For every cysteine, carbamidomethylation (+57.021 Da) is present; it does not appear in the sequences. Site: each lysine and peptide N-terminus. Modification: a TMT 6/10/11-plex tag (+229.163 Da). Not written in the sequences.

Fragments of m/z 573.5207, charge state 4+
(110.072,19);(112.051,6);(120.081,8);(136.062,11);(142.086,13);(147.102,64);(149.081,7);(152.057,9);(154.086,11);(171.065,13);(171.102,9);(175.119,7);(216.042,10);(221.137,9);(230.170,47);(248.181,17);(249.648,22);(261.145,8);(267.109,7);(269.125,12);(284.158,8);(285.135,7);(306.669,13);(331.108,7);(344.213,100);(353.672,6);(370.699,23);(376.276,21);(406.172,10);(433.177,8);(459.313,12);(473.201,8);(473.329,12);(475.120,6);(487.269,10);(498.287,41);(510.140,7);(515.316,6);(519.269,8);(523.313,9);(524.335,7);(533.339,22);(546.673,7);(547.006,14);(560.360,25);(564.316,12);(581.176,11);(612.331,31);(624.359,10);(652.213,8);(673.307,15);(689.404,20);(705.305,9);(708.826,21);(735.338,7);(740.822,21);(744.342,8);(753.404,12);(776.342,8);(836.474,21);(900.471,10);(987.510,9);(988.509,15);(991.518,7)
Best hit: NPGNQAAY(+79.97)EHFETM(+15.99)K
Match confidence: 0.99
Chemical formula: C91[13C]8H150N23[15N]2O33PS
Precursor mass error: +1.8 ppm
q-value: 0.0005
Species: Homo sapiens
Fragment assignments:
y1: 376.276
y2: 523.313
y3: 624.359
y4: 753.404
y5: 900.471
y6^2: 519.269
y8^2: 705.305
y9^2: 740.822
y10^2: 776.342
b1: 344.213
b3: 498.287
b4: 612.331
y2-64: 459.313
y3-64: 560.360
y4-64: 689.404
y5-64: 836.474
y6-64^2: 487.269
y8-64^2: 673.307
y9-64^2: 708.826
y10-64^2: 744.342
int PGN: 269.125
int Y(+79.97)EH: 510.140
int AY(+79.97)EH: 581.176
imm(H): 110.072
imm(F): 120.081
imm(Y(ph)): 216.042
intact tag: 230.170

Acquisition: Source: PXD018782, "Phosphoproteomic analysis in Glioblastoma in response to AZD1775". Taxon: Homo sapiens. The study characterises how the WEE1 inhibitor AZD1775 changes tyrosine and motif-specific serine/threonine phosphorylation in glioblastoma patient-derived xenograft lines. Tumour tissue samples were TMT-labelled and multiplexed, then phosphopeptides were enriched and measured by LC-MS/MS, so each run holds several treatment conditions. The sample: strain: patient-derived xenograft line GBM22; material: glioblastoma xenograft tumour tissue; health: glioblastoma; method: TMT6plex labelling. Enzyme: trypsin. For these spectra the fragmentation method was HCD.